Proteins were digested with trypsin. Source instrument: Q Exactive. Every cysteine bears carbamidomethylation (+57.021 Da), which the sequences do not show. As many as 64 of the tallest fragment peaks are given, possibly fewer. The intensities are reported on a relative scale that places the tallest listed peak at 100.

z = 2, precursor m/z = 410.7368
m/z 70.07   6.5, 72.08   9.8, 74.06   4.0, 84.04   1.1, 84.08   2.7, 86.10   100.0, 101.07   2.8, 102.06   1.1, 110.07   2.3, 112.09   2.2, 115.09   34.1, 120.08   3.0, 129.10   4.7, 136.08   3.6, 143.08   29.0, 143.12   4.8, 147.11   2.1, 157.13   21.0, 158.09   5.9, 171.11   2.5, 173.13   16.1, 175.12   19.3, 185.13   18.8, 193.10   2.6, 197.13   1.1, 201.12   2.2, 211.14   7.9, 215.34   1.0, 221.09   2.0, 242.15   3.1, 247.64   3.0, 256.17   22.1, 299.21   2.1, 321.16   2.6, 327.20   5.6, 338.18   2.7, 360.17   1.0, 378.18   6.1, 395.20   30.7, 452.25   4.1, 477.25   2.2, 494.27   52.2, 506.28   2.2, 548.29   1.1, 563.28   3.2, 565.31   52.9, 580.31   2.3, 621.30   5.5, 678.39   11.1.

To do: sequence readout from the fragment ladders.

In neutral form, the 2+ precursor at m/z 410.7368 has a mass of 819.459 Da.

Take water plus a proton (19.018) as the start and read the y series from the C-terminus:
y1 175.12: +156.10 = R
y2 338.18: +163.06 = Y
y3 395.20: +57.02 = G
y4 494.27: +99.07 = V
y5 565.31: +71.04 = A
y6 678.39: +113.08 = L/I
Whole peptide (MH+) minus the last y ion: 142.08 = a mass that would fit A + A

b series from the N-terminal end, starting value H+ (1.007):
b2 143.08: +142.07 = a mass that would fit A + A
b3 256.17: +113.09 = L/I
b4 327.20: +71.03 = A

Partial sequence: (142.07 Da)LAVGYR. L = Leu or Ile.

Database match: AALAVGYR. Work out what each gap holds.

AA accounts for the 142.07 gap (calc. 142.074).
The whole peptide comes to 819.460 Da, against 819.459 measured.

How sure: 0.99
What each peak is: imm. V = 72.08 | imm. L/I = 86.10 | imm. R-NH3 = 112.09 | a2 = 115.09 | imm. Y = 136.08 | b2 = 143.08 | int. AV-CO = 143.12 | int. AL-CO = 157.13 | y1-NH3 = 158.09 | int. AV = 171.11 | y1 = 175.12 | int. AL = 185.13 | int. GY-CO = 193.10 | int. GY = 221.09 | y4(2+) = 247.64 | b3 = 256.17 | a4 = 299.21 | y2-NH3 = 321.16 | b4 = 327.20 | y2 = 338.18 | y3-NH3 = 378.18 | y3 = 395.20 | y4-NH3 = 477.25 | y4 = 494.27 | y5-NH3 = 548.29 | y5 = 565.31 | y6 = 678.39